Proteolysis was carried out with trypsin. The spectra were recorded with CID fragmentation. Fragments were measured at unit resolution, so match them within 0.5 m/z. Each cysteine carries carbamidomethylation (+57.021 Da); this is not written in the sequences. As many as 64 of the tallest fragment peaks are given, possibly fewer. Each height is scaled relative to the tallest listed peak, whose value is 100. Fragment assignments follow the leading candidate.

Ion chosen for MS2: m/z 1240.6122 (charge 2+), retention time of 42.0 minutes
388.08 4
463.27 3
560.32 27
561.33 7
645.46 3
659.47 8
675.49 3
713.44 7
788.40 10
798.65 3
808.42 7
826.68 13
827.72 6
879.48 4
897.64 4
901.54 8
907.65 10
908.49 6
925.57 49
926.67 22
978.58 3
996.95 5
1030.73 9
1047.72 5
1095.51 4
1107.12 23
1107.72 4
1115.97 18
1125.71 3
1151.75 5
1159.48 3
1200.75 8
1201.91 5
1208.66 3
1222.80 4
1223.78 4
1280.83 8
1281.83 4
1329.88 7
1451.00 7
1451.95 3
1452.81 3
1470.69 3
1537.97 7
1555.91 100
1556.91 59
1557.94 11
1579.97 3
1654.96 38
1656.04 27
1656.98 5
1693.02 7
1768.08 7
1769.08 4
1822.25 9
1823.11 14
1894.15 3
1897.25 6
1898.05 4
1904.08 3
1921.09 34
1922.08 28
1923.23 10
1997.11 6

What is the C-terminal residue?
Lysine (K).

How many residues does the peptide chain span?
22 amino acid residues.

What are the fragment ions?
y4: 463.27
y5: 560.32
y6: 659.47
y7: 788.40
y8: 901.54
y9: 1030.73
y11: 1200.75
y12: 1329.88
y14: 1555.91
y15: 1654.96
y16: 1768.08
y20++: 1115.97
b6: 713.44
b7: 826.68
b8: 925.57
b10: 1151.75
b11: 1280.83
b14: 1579.97
b15: 1693.02
b17: 1921.09
y10-H2O: 1125.71
y14-H2O: 1537.97
b7-H2O: 808.42
b8-H2O: 907.65
b17-NH3: 1904.08
a7: 798.65
a8: 897.64
y5 isotope: 561.33
b7 isotope: 827.72
b8-H2O isotope: 908.49
b8 isotope: 926.67
y11 isotope: 1201.91
b11 isotope: 1281.83
y14 isotope: 1556.91
y15 isotope: 1656.04
y16 isotope: 1769.08
b17 isotope: 1922.08

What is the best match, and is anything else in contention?
YSHPVEIVPEEGIEIEVPSQTK, probability 0.99

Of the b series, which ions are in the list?
b6, b7, b8, b10, b11, b14, b15 and b17.

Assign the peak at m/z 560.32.
The peak at m/z 560.32 comes from y5, that is, the last 5 residues (PSQTK), charge 1+.

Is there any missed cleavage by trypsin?
Missed cleavages: none.

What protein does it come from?
Large ribosomal subunit protein uL6 (rplF, P46898), residues 110 to 131.